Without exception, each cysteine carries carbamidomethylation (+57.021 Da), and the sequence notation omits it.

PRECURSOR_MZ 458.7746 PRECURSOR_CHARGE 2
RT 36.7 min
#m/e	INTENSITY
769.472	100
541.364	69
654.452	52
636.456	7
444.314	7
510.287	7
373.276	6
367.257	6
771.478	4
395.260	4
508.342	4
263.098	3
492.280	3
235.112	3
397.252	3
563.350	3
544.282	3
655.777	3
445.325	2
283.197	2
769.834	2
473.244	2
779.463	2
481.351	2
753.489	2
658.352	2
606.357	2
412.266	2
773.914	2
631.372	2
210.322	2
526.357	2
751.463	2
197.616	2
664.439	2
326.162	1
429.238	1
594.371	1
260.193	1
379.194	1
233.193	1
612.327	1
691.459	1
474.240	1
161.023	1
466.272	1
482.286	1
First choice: FDLPALLK
Assignment confidence: 99%
PTMs: none
Molecular formula: C45H73N9O11
Calculated monoisotopic mass: 915.5430 Da
Precursor mass error: -9.1 ppm
Explained intensity: 74%
Bonds covered: 6 of 7
Protein: FAD-binding FR-type domain-containing protein (PDIGIT_LOCUS2282, A0A9W4U7T9)
Neutral mass: 915.535 Da
Order not fixed by the main ion series: L7-K8
Peak assignments: 769.472 y7, 541.364 y5, 654.452 y6, 444.314 y4, 373.276 y3, 395.260 int. LPAL, 263.098 b2, 544.282 b5, 473.244 b4, 751.463 y7-18, 260.193 y2

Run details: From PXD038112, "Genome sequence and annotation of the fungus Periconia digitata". Source species: Periconia digitata. Mycelium ground in liquid nitrogen, sequential Tris/NaCl/urea/guanidine extraction, reduction, alkylation, trypsin digestion, C18 cleanup; nanoUHPLC timsTOF Pro PASEF DDA, Aurora C18 column, 57 min gradient. Recorded for this sample: strain: Y3 (CNCM I-4278); material: mycelium. The digest was prepared with trypsin. Instrument of acquisition: timsTOF Pro.